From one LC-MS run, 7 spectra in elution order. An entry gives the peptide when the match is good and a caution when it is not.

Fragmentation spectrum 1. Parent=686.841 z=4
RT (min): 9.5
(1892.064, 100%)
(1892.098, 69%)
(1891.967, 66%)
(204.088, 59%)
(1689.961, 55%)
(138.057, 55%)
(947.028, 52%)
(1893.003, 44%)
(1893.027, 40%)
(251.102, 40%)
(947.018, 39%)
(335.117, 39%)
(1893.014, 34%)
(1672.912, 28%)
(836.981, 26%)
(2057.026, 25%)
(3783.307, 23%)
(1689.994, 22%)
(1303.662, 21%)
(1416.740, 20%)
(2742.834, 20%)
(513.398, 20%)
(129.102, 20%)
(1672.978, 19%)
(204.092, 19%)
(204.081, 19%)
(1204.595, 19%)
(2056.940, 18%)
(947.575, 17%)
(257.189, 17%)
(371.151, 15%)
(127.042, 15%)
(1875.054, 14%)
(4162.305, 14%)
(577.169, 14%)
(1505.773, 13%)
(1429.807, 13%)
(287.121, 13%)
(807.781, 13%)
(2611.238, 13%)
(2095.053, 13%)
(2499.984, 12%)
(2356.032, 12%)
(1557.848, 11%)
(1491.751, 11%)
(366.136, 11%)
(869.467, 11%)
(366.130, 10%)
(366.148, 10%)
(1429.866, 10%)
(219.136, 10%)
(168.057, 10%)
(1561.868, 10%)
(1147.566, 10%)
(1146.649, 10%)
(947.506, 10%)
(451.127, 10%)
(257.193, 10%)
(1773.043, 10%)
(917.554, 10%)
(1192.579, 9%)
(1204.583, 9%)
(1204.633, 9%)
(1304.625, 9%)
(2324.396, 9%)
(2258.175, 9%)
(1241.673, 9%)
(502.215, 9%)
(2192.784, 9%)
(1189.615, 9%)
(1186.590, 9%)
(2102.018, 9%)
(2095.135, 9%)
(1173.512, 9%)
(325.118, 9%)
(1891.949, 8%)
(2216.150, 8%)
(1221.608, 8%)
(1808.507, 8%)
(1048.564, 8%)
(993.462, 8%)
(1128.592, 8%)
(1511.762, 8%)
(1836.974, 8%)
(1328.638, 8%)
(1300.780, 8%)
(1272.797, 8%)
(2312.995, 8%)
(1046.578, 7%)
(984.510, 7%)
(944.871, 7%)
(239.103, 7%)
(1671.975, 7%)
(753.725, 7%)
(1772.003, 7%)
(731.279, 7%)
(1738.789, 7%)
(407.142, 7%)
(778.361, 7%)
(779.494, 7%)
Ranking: unknown

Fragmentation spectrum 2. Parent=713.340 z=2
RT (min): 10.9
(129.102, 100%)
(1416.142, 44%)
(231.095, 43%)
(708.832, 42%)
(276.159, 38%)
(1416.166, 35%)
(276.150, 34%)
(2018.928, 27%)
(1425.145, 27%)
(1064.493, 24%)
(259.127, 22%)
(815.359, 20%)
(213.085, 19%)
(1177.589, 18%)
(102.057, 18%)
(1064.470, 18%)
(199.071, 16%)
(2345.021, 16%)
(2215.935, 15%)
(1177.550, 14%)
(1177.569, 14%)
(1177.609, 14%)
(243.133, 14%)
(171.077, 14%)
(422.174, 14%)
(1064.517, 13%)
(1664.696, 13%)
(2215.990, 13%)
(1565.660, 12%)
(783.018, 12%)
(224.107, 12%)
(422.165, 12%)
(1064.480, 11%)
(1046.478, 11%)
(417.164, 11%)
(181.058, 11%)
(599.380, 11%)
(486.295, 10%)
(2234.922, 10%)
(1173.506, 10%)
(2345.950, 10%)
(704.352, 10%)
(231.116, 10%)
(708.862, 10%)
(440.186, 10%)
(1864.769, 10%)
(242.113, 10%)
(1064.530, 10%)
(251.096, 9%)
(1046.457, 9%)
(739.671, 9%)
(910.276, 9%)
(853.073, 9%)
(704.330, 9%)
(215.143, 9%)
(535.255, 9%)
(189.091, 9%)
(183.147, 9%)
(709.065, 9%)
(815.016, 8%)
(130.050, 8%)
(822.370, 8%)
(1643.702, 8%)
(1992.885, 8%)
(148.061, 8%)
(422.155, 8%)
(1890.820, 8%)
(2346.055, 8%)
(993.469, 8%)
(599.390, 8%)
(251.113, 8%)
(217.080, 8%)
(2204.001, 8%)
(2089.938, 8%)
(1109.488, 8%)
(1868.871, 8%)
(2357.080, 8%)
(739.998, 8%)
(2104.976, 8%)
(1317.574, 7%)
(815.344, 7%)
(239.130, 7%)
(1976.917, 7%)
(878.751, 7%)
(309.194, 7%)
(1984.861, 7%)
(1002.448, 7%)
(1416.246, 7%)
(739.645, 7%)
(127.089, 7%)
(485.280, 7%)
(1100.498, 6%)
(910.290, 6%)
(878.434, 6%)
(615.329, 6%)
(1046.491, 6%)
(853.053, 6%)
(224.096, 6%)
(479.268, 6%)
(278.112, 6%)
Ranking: {"LEKNYTDEAIET": "85%"}
Chemical formula: C61H96N14O25
Bond coverage: 5 of 11
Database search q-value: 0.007
Residues whose order the peaks leave open: L1-E2, K3-N4, Y5-E8, E11-T12
Interpreted peaks: 231.095: y2-18 | 1064.493: b9 | 102.057: y1-18 | 1177.569: b10 | 243.133: b2 | 1046.478: b9-18 | 704.330: parent-18^2 | 215.143: a2 | 993.469: b8 | 485.280: b4

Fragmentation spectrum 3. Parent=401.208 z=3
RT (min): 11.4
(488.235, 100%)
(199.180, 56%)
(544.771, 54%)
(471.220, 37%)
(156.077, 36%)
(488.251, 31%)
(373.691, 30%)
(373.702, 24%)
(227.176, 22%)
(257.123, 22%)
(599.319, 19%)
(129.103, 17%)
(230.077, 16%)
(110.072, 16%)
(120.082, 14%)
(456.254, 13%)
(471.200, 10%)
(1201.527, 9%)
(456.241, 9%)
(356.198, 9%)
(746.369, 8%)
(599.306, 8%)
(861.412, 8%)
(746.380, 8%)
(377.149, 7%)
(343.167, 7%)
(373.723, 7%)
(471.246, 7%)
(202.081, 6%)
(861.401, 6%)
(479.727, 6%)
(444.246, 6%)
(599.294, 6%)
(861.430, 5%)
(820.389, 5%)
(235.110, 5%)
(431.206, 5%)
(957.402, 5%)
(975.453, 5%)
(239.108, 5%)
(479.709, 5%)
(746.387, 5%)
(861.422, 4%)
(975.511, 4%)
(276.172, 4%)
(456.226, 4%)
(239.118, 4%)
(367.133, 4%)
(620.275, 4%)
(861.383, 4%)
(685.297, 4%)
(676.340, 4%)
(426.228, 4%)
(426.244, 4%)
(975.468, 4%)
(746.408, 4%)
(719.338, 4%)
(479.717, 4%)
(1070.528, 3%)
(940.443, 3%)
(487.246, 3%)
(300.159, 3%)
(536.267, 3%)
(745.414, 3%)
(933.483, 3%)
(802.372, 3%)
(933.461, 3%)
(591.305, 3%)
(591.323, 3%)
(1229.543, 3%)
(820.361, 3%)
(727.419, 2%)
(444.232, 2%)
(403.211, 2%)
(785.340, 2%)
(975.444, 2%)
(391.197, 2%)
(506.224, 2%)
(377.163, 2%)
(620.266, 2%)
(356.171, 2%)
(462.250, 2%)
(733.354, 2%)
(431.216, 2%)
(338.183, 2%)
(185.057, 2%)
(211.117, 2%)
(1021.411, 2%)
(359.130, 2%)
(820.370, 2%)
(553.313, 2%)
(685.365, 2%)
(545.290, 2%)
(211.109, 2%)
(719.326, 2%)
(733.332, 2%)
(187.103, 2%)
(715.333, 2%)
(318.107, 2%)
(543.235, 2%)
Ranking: {"LINDFKDVTH": "99%"}
Chemical formula: C54H84N14O17
Bond coverage: 9 of 9
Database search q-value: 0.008
Residues whose order the peaks leave open: none
Interpreted peaks: 488.235: y8^2 | 199.180: a2 | 544.771: y9^2 | 471.220: y4 | 156.077: y1 | 373.691: y6^2 | 227.176: b2 | 257.123: y2 | 599.319: y5 | 230.077: int ND | 110.072: Imm-H | 120.082: Imm-F | 456.241: b4 | 356.198: y3 | 861.412: y7 | 746.380: y6 | 377.149: int NDF | 343.167: int IND | 202.081: int ND-28 | 444.246: int KDVT | 431.206: y7^2 | 975.453: y8 | 276.172: int FK | 239.118: y2-18 | 479.717: y8-17^2 | 1070.528: y9-18 | 300.159: y5^2 | 536.267: y9-17^2 | 391.197: int DFK | 506.224: int DFKD | 338.183: y3-18

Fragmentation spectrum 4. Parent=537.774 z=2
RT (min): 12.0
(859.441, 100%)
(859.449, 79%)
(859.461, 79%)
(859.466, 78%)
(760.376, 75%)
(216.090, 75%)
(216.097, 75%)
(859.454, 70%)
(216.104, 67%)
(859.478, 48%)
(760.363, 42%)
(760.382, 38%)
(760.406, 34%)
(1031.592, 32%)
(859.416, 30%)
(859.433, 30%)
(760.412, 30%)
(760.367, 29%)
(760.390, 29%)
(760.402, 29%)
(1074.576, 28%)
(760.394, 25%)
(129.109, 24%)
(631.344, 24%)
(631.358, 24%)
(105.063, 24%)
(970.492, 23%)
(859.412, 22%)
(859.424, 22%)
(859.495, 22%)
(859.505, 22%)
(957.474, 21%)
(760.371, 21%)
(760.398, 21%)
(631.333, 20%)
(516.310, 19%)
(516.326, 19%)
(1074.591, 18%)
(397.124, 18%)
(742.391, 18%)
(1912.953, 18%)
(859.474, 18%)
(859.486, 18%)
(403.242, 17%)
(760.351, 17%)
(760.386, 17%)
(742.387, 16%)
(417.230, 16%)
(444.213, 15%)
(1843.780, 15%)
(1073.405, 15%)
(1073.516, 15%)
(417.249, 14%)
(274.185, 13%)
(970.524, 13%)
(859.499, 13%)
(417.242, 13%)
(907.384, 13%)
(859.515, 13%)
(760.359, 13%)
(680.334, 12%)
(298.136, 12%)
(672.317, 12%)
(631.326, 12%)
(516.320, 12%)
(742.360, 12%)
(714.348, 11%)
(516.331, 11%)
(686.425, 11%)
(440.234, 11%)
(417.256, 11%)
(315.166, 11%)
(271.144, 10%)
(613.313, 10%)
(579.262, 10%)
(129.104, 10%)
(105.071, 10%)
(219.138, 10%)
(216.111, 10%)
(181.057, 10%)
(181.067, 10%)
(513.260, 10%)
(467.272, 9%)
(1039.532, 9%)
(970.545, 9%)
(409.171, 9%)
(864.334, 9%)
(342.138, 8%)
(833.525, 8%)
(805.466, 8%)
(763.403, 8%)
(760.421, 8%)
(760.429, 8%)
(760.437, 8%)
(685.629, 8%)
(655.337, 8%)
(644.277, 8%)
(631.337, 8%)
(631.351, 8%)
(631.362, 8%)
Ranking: {"SQVEDLERV": "98%"}
Chemical formula: C44H75N13O18
Bond coverage: 7 of 8
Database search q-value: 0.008
Residues whose order the peaks leave open: S1-Q2
Interpreted peaks: 216.097: b2 | 859.454: y7 | 760.382: y6 | 631.344: y5 | 970.492: y8-17 | 957.474: b8 | 516.310: y4 | 403.242: y3 | 444.213: b4 | 274.185: y2 | 298.136: b3-17 | 672.317: b6 | 742.360: y6-18 | 315.166: b3 | 613.313: y5-18

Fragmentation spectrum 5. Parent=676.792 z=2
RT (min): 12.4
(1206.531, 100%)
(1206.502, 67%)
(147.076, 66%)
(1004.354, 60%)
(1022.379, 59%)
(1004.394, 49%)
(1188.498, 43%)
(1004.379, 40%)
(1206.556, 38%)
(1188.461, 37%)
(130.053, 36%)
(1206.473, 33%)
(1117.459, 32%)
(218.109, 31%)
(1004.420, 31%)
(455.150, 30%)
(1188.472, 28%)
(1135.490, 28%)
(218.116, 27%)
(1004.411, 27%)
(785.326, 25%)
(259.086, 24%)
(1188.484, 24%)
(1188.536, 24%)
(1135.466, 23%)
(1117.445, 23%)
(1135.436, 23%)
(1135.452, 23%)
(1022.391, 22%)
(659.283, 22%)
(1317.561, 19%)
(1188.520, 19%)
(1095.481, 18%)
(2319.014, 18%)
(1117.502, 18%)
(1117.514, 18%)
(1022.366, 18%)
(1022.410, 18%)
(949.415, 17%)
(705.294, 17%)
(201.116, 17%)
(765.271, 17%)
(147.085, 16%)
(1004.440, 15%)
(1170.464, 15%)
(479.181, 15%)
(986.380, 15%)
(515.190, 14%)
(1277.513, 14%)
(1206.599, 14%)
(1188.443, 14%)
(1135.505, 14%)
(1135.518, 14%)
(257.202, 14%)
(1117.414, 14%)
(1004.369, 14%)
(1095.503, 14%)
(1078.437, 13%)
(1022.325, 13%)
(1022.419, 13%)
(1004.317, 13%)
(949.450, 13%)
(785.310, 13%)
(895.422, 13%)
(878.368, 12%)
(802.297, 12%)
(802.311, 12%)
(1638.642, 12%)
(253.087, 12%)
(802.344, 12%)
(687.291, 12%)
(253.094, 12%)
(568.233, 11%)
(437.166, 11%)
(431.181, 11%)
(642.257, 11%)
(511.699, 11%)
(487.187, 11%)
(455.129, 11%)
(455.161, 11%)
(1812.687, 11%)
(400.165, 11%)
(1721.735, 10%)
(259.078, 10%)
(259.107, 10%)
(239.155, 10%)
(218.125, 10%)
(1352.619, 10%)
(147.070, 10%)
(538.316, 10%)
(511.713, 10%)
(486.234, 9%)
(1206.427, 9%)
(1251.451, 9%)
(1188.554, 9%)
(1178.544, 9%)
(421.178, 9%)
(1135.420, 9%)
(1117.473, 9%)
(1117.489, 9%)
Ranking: {"EQYFHDSDLAQ": "95%"}
Chemical formula: C59H81N15O22
Bond coverage: 7 of 10
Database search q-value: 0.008
Residues whose order the peaks leave open: E1-Q2, D6-D8
Interpreted peaks: 1206.502: b10 | 147.076: y1 | 1188.498: b10-18 | 1004.379: b8-18 | 130.053: y1-17 | 1117.459: b9-18 | 455.150: int HDSD | 218.116: y2 | 785.326: y7 | 1135.466: b9 | 1022.391: b8 | 1095.481: y9 | 705.294: b5 | 1078.437: y9-17 | 802.311: b6-18 | 687.291: b5-18 | 568.233: b4 | 431.181: int DSDL | 511.699: b8^2 | 487.187: int FHDS | 400.165: int FHD | 421.178: b3

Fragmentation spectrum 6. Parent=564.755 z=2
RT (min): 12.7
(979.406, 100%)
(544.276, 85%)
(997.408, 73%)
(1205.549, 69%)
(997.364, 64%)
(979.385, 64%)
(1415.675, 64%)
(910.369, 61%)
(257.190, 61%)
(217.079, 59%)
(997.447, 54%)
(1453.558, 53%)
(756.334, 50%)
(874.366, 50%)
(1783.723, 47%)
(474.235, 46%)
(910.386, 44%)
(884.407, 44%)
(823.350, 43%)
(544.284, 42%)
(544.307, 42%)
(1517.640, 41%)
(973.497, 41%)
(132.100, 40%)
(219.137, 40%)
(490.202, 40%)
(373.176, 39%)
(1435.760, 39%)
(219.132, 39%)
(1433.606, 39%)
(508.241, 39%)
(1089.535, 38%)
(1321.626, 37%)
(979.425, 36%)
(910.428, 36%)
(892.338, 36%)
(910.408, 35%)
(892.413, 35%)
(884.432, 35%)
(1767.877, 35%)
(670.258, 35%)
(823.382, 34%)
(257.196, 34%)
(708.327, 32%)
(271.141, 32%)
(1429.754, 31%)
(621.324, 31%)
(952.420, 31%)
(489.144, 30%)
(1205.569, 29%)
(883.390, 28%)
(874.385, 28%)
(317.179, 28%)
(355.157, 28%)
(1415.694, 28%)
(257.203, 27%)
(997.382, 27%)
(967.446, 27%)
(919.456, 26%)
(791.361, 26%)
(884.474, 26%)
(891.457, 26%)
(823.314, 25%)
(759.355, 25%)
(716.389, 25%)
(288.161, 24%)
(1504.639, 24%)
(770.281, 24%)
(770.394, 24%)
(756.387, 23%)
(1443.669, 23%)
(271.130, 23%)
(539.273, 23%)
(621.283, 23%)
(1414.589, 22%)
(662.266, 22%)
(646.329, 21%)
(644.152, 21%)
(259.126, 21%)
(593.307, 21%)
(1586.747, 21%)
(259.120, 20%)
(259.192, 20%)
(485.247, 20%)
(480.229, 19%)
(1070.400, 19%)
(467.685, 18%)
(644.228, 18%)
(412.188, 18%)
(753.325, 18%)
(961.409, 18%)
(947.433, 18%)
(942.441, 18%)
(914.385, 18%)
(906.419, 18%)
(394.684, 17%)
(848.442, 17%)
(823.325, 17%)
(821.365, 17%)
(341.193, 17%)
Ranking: {"DEKTFSDSSL": "95%"}
Chemical formula: C47H73N11O21
Bond coverage: 8 of 9
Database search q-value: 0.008
Residues whose order the peaks leave open: D1-E2
Interpreted peaks: 979.406: b9-18 | 997.408: b9 | 217.079: a2 | 756.334: y7 | 474.235: b4 | 910.386: b8 | 823.350: b7 | 132.100: y1 | 490.202: y5-18 | 373.176: b3 | 219.132: y2 | 508.241: y5 | 892.338: b8-18 | 884.432: y8 | 708.327: b6 | 355.157: b3-18 | 288.161: y3-18 | 621.283: b5 | 412.188: b7^2

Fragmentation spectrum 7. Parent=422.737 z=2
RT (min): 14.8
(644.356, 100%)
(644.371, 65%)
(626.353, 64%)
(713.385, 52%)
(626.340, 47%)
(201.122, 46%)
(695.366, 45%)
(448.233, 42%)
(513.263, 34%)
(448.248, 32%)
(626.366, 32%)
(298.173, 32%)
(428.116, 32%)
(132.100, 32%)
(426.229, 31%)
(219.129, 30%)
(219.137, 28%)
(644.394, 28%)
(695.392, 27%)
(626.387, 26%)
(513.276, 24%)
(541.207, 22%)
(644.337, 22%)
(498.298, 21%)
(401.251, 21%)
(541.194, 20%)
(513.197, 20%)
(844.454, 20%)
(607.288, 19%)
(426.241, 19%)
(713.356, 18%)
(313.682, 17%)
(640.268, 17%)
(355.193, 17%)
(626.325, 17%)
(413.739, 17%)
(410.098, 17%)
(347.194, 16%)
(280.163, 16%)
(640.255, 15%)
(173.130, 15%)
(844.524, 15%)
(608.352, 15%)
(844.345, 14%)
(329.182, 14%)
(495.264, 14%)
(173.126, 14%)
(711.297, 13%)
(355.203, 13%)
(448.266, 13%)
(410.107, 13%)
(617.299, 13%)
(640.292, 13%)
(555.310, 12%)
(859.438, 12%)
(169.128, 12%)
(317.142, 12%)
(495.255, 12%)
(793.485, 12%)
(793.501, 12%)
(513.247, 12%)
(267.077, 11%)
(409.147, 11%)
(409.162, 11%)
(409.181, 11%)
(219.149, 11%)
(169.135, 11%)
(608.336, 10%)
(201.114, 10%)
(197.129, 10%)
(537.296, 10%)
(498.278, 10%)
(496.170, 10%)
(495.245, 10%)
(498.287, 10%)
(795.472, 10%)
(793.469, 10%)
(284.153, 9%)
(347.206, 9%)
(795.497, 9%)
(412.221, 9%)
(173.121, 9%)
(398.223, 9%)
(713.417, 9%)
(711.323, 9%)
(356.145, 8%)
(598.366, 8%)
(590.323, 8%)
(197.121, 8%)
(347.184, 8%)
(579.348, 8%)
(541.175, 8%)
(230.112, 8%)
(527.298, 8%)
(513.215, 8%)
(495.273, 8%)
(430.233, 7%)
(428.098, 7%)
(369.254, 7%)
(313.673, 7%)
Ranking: {"VTPVTGASL": "90%"}
Chemical formula: C37H65N9O13
Bond coverage: 7 of 8
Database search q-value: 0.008
Residues whose order the peaks leave open: V1-T2
Interpreted peaks: 644.356: y7 | 626.353: b7 | 713.385: b8 | 201.122: b2 | 695.366: b8-18 | 448.233: y5 | 513.263: int PVTGAS | 298.173: b3 | 132.100: y1 | 426.229: int PVTGA | 219.137: y2 | 355.193: int PVTG | 413.739: parent-18^2 | 347.194: y4 | 280.163: b3-18 | 173.130: a2 | 329.182: y4-18 | 555.310: b6 | 317.142: int TGAS | 608.336: b7-18 | 537.296: b6-18 | 498.287: b5 | 230.112: int TGA | 430.233: y5-18

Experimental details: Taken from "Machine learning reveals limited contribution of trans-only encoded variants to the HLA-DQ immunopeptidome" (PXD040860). Sample origin: Homo sapiens. Sample details: run type: fraction series; strain: IHW09004; material: HLA-homozygous B lymphoblastoid cells; medium: RPMI with 15% fetal bovine serum and sodium pyruvate; extract: HLA-DQ-bound peptides (SPVL3 antibody affinity eluate); fraction: RP-HPLC fraction 18. Sample preparation did not include digestion with a protease. The instrument used was TripleTOF 5600.